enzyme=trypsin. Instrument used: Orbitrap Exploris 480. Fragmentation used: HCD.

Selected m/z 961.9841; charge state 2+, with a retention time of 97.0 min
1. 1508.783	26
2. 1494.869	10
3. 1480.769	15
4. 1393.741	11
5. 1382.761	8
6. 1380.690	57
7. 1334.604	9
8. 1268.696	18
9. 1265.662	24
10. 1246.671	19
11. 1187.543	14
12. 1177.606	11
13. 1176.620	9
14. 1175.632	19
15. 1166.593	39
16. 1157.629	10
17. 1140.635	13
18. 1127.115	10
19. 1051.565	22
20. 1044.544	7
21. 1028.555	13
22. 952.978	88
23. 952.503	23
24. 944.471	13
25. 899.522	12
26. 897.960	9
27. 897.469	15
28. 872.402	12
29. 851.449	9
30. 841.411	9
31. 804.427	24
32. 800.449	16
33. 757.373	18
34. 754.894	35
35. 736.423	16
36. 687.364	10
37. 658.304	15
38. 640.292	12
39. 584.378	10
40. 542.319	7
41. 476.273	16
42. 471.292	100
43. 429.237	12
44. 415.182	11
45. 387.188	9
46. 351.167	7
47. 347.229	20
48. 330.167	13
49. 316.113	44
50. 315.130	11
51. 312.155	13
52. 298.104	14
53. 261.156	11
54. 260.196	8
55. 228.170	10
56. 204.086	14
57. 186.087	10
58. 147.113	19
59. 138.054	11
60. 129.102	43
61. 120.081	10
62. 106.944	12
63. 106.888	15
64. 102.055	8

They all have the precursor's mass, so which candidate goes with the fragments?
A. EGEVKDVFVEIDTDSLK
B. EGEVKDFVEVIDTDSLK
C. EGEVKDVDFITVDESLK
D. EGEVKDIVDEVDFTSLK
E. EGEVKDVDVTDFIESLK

Candidate E: EGEVKDVDVTDFIESLK. How many b and y ions match? 14 for A, 12 for B, 17 for C, 12 for D and 22 for E.

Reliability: 99%
Ions assigned:
102.06 → a1
120.08 → immonium F
129.10 → y1-18
147.11 → y1
228.17 → internal-VK
260.20 → y2
298.10 → b3-18
316.11 → b3
347.23 → y3
387.19 → a4
415.18 → b4
476.27 → y4
640.29 → b6-18
658.30 → b6
736.42 → y6
754.89 → y13(2+)
757.37 → b7
804.43 → y14(2+)
851.45 → y7
872.40 → b8
897.47 → y16(2+)
952.50 → y8
952.98 → precursor-18(2+)
1051.57 → y9
1166.59 → y10
1187.54 → b11
1265.66 → y11
1334.60 → b12
1380.69 → y12
1508.78 → y13
Likely also present: ESLVLLQNNQSLLPLNK (2+), giving y2 261.16, b3 330.17, b4 429.24, y4 471.29, b5 542.32, y5 584.38, y10 1140.64, y11 1268.70, y13 1494.87